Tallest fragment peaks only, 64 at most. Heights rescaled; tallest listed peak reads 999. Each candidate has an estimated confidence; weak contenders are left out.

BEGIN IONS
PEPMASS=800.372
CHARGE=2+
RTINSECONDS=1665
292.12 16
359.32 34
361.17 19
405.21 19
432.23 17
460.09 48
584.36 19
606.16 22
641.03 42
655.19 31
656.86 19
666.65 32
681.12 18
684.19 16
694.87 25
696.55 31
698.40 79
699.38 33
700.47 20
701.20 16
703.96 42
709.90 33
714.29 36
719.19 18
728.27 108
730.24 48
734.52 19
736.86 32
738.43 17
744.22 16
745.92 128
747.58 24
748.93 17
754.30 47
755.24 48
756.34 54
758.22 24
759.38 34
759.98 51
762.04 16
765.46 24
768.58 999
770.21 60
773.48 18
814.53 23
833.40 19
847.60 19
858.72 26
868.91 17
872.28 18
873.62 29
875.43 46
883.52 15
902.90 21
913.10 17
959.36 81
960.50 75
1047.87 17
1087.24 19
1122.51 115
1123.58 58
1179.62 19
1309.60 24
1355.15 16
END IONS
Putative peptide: [+57.0215]-SM[+15.9949]SVYC[+57.0215]TPNKPSR (strong)
Elemental formula: C65H106N20O23S2; Theoretical neutral mass: 1598.7181 Da; Bonds covered: 5 of 12; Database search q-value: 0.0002; Precursor neutral mass: 1598.729 Da; Residues whose order the peaks leave open: M2-V4, C6-T7, P8-K10, P11-R13
Ion assignments: 359.32: y3+, 460.09: b4-H2O+, 698.40: y6+, 699.38: y6+ 13C, 728.27: y12++, 959.36: y8+, 1122.51: y9+, 1123.58: y9+ 13C

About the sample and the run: Species of origin: Mus musculus. Experimental condition: material: heart ventricle lysate. The protease used was trypsin. Precursors were fragmented using CID; instrument: LTQ Orbitrap Discovery. Fragment masses are of low resolution, good to about 0.5 m/z.